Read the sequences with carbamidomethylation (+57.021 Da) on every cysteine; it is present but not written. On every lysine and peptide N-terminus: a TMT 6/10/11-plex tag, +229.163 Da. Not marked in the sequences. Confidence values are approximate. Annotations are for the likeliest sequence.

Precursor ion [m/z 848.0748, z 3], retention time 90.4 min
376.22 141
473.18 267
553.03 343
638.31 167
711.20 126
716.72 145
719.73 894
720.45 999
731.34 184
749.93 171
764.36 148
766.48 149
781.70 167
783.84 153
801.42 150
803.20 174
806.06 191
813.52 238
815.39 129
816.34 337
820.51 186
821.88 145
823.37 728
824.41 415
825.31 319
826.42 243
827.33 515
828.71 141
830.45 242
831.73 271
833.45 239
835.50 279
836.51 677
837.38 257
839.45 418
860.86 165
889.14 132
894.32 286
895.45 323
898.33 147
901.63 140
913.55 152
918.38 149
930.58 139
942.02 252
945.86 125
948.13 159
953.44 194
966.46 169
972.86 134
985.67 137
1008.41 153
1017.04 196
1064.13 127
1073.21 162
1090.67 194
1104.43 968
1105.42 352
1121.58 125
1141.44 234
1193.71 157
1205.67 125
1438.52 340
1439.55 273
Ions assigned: y5 (638.31); y6 +Q (766.48); y7 +G (823.37); y8 +A (894.32); y10 +PL (1104.43); y10 2+ (553.03); y11 +T (1205.67); b4 (731.34); b10 (1438.52); b10 2+ (719.73); b13 2+ +PLA (860.86); b14 2+ +G (889.14); b16 2+ +QQ (1017.04); b17 2+ +F (1090.67); b18 2+ +T (1141.44); y7 13C (824.41); y10 13C (1105.42); b10 13C (1439.55)
Shortlist:
1. ECLVCTGCQTPLAGQQFTSR	probable
Modifications: only the fixed ones
Chemical formula: C102[13C]4H173N30[15N]O35S3
Error: +1.9 ppm
Cleavages seen: 10 of 19
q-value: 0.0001
Observed mass: 2541.203 Da
Residues the ladder does not order: E1-V4, C5-Q9, P11-L12, S19-R20

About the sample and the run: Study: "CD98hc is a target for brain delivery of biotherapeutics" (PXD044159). Sample from Homo sapiens. The enzyme used for digestion was trypsin. For these measurements the instrument was Orbitrap Fusion and fragmentation was done by CID. Fragments were measured at unit resolution, so match them within 0.5 m/z.